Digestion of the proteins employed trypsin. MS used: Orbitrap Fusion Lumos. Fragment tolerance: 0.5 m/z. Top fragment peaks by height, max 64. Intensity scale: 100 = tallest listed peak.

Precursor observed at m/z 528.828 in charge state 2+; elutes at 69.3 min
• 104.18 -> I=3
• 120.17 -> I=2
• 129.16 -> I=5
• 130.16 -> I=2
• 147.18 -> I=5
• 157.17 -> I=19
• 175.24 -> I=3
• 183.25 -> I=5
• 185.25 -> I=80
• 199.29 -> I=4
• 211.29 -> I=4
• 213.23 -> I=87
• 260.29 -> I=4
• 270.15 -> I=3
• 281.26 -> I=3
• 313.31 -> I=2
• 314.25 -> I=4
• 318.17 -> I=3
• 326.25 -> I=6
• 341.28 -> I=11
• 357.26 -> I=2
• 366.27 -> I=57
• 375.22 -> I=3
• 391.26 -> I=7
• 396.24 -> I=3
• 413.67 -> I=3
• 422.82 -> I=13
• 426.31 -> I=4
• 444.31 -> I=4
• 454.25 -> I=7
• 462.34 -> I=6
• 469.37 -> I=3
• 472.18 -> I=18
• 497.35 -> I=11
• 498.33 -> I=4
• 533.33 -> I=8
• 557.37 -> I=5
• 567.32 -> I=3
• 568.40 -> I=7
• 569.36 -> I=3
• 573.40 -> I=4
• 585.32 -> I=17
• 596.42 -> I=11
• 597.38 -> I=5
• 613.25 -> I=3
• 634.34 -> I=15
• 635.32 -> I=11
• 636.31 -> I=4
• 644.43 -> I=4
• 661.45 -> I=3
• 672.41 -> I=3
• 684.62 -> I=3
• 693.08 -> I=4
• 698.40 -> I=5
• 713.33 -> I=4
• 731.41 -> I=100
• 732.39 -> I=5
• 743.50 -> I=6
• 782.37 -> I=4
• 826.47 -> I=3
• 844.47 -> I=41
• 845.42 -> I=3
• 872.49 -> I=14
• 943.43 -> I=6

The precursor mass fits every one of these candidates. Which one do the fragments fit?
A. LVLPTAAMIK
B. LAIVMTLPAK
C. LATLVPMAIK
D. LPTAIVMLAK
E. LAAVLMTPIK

Answer: A

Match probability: 99%
Marked peaks:
y1 147.18
y2 260.29
y3 391.26
y4 462.34
y5 533.33
y6 634.34
y7 731.41
y7++ 366.27
y8 844.47
y8++ 422.82
y9++ 472.18
b2 213.23
b3 326.25
y1-H2O 129.16
y4-H2O 444.31
y7-H2O 713.33
y8-H2O 826.47
a2 185.25
imm. M 104.18
y7 isotope 732.39
y8 isotope 845.42